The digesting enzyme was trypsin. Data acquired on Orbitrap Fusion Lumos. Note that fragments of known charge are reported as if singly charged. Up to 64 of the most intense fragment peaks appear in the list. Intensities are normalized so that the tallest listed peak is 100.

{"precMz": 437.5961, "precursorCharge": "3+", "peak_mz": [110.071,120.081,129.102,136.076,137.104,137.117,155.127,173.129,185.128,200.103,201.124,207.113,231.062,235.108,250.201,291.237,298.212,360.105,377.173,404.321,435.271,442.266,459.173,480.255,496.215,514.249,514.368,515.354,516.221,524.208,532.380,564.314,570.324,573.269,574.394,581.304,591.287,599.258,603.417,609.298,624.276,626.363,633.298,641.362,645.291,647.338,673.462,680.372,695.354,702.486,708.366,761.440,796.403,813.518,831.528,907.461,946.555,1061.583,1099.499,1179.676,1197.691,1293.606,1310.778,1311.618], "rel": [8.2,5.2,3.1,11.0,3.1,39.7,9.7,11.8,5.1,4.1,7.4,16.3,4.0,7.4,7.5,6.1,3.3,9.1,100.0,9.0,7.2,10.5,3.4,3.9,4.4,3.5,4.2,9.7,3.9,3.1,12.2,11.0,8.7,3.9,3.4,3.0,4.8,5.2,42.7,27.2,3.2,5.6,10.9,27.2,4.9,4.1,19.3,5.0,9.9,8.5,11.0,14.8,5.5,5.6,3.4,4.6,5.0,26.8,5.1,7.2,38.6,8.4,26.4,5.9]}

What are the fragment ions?
y1 155.127, y2 291.237, y3 404.321, y4 532.380, y5 603.417, y6 702.486, y7 831.528, y8 946.555, y9 1061.583, y10 1197.691, b2 250.201, b4 480.255, b5 609.298, b6 708.366, b8 907.461, y1-H2O 137.117, y4-H2O 514.368, y4-NH3 515.354, y7-H2O 813.518, y10-H2O 1179.676, b5-H2O 591.287, b10-NH3 2+ 570.324, a5 581.304, a6 680.372, p 1310.778, int. DDE 360.105, int. DDEV 459.173, int. K[Label:13C(6)15N(2)]DDE 496.215

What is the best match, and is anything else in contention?
LK[Label:13C(6)15N(2)]DDEVAQLK[Label:13C(6)15N(2)]K[Label:13C(6)15N(2)]
Match confidence: secure, 99%

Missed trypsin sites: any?
No, none.

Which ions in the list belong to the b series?
b2, b4, b5, b6 and b8.